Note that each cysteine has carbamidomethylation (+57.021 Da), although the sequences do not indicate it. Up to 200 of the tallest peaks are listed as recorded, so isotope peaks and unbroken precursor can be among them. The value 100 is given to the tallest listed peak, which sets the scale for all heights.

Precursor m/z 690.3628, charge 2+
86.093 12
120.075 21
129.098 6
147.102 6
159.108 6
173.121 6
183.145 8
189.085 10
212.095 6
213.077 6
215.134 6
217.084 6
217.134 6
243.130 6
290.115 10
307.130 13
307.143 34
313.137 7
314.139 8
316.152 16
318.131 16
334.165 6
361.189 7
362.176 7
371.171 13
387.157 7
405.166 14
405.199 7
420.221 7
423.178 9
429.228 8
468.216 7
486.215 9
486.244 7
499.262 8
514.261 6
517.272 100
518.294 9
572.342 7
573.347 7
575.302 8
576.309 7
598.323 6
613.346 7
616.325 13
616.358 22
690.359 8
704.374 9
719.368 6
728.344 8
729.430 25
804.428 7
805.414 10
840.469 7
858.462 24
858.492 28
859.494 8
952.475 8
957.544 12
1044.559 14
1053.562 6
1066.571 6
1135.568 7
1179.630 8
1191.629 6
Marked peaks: y2 +CK 307.143, y3 +I 420.221, y4 +P 517.272, y6 +IV 729.430, y7 +E 858.462, y8 +V 957.544, y9 +S 1044.559, y10 +F 1191.629, b2 +ST 189.085, b4 +FS 423.178, y2-NH3 290.115, y4-H2O 499.262, y7-H2O 840.469, b4-H2O 405.166, prec 2+ 690.359, internal PIC 371.171, internal SVEI 429.228, immonium L/I 86.093
Plausible peptides:
* STFSVEIVPICK 0.99
Mods: only the fixed ones
Elemental formula: C62H102N14O19S
Share of listed intensity explained: 44%
Protein match: 60S ribosomal export protein NMD3 (NMD3, Q96D46)
Protein's organism: Homo sapiens

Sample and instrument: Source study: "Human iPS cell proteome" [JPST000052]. The sample under study is from Homo sapiens. Tryptic digest of iPS cell lysate analysed by one-shot nano LC-MS/MS on meter-scale monolithic silica capillary columns with a TripleTOF 5600. Conditions of this sample: strain: 201B7 (induced pluripotent stem cell line); material: cells. Proteolytic enzyme: trypsin. Data were collected on TripleTOF 5600.